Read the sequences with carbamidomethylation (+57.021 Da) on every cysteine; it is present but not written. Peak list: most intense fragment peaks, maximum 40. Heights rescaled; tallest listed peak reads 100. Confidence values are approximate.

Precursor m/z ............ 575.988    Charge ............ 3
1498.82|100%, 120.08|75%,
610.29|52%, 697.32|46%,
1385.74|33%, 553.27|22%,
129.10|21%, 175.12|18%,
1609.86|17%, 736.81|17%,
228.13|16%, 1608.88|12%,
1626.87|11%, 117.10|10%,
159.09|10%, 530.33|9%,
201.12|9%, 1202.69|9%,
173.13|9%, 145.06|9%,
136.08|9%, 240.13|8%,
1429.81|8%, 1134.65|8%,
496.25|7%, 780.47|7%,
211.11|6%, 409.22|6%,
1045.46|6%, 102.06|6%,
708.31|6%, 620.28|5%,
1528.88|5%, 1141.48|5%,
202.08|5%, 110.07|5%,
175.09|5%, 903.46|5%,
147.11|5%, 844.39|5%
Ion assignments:
* 102.06 = imm. E
* 175.12 = y1
* 211.11 = b2-NH3
* 228.13 = b2
* 530.33 = y4
* 1385.74 = y12
* 1498.82 = y13
* 1608.88 = y14-H2O
* 1609.86 = y14-NH3
* 1626.87 = y14
Putative IDs:
1. VQLSSRPEAIDILER, 0.90
Elemental formula: C74H128N22O25

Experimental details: Sampled organism(s): Trypanosoma brucei. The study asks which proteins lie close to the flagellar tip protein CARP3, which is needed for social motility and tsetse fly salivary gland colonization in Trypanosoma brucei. Experimental condition: material: cells; time: bloodstream form. Proteolytic enzyme: trypsin. Instrument of acquisition: Q Exactive. These are deconvoluted peaks, so an ion of higher charge, the precursor included, can appear at its 1+ m/z.